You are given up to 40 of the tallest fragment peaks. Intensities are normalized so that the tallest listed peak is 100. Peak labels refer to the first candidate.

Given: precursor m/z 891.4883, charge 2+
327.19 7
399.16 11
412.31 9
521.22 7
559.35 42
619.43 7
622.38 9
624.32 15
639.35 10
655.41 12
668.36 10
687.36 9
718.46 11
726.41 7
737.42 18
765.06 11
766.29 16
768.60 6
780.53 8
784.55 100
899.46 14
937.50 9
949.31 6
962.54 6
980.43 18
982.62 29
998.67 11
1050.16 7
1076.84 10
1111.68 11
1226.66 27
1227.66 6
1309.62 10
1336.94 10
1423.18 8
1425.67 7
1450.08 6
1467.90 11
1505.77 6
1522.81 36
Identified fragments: 559.35 -> y5 | 687.36 -> y6 +K | 784.55 -> y7 +P | 982.62 -> y9 +VV | 1111.68 -> y10 +E | 1226.66 -> y11 +D | 1467.90 -> y13 +IQ | 899.46 -> b8 | 998.67 -> b9 +V | 1522.81 -> b14 | 1505.77 -> b14-NH3 | 1227.66 -> y11 M+1
Call: NVTIQDEVVPKPSDIK
Estimated confidence: firm
Molecular formula: C78H132N20O27; Calculated mass: 1780.9571 Da; Error: +2.8 ppm; Intensity explained: 53%; Bonds covered: 9 of 15; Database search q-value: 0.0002; Observed mass: 1780.962 Da; Order not fixed by the main ion series: N1-T3, I4-Q5, P12-D14, I15-K16

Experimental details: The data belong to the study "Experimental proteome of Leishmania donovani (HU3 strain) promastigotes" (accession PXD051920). Derived from Leishmania donovani. The sample: strain: HU3; material: promastigote cells; time: mid-logarithmic growth phase; medium: RPMI with 10% fetal bovine serum and hemin. Cleavage enzyme: trypsin. MS/MS acquired on LTQ Orbitrap Velos. Fragments were measured at unit resolution, so match them within 0.5 m/z.